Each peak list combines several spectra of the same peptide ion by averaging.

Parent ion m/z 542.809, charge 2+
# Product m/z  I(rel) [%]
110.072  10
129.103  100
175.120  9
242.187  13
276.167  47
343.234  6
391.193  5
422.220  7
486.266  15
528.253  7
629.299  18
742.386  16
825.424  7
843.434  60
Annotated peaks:
m/z 110.072: imm H
m/z 175.120: y1
m/z 242.187: b2
m/z 276.167: y2
m/z 343.234: b3
m/z 391.193: y3
m/z 422.220: y7(2+)
m/z 486.266: y8(2+)
m/z 528.253: y4
m/z 629.299: y5
m/z 742.386: y6
m/z 825.424: y7-H2O
m/z 843.434: y7
Possible identities: {"IKTLTHDTR": "99%"}
Mods: none | Explained intensity: 69% | Protein: Glucosamine-6-phosphate deaminase (nagB, P0A759) | Protein's organism: Escherichia coli

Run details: The sample originates from Escherichia coli. The fragments were produced by HCD.